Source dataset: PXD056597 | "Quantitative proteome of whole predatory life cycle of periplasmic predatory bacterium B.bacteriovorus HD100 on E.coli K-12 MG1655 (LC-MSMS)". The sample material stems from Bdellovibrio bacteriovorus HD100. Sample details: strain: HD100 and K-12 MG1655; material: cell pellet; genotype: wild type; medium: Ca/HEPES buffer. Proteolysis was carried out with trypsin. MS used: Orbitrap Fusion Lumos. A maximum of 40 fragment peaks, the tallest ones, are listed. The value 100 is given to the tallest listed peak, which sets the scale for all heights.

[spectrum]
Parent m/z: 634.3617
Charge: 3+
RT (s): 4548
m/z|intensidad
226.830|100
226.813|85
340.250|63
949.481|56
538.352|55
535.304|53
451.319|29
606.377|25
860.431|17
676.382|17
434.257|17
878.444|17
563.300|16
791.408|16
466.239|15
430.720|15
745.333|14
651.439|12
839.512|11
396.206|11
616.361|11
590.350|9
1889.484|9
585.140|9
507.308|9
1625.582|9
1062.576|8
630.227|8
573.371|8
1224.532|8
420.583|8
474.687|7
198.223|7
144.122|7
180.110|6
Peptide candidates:
1) [+304.2071]-EELDSAISTLSK[+304.2071]: 99%
Theoretical neutral mass: 1900.0650 Da
Error: -0.9 ppm
Intensity explained: 42%
Cleavages seen: 10 of 11
Protein match: Isopenicillin N epimerase (Bd2034, Q6MLH6)
Residues: 380-391
Protein's organism: Bdellovibrio bacteriovorus
Assigned peaks:
m/z 451.319: y1
m/z 538.352: y2
m/z 651.439: y3
m/z 839.512: y5
m/z 434.257: b1
m/z 563.300: b2
m/z 676.382: b3
m/z 791.408: b4
m/z 878.444: b5
m/z 949.481: b6
m/z 1062.576: b7
m/z 860.431: b5-H2O
m/z 535.304: a2